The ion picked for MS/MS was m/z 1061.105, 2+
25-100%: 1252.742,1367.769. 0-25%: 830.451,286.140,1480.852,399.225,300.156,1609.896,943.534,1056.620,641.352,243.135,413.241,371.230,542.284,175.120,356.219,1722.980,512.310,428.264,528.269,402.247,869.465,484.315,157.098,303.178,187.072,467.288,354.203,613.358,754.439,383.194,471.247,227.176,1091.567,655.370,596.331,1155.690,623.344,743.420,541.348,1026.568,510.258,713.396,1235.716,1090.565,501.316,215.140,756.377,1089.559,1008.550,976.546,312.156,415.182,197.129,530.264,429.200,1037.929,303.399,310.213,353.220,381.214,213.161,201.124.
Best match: VGEILELDPVLISNQVVQR [firm, 99%]
Modifications: none | Elemental formula: C94H161N25O30 | Cleavages seen: 16 of 18 | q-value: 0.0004 | Order taken from the database: V1-G2, N14-Q15
Explained peaks: 157.10 b2 | 175.12 y1 | 187.07 internal GE | 197.13 internal PV | 201.12 internal IS | 213.16 internal VL | 215.14 internal EI-CO | 227.18 internal IL | 243.14 internal EI | 286.14 b3 | 300.16 internal GEI | 303.18 y2 | 310.21 internal PVL | 312.16 internal DPV | 356.22 internal EIL | 371.23 a4 | 381.21 b4-H2O | 399.23 b4 | 402.25 y3 | 413.24 internal GEIL | 471.25 internal LELD | 484.32 a5 | 501.32 y4 | 512.31 b5 | 613.36 a6 | 623.34 b6-H2O | 641.35 b6 | 743.42 y6 | 754.44 b7 | 830.45 y7 | 869.47 b8 | 943.53 y8 | 1056.62 y9 | 1155.69 y10 | 1235.72 y11-NH3 | 1252.74 y11 | 1367.77 y12 | 1480.85 y13 | 1609.90 y14 | 1722.98 y15

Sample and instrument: Sample origin: Methanococcus maripaludis. Experimental condition: strain: JJ (DSM 2067); genome: CP026606; material: cells; medium: McSe medium. Proteins were proteolysed with trypsin. Run on Q Exactive, fragmented with HCD.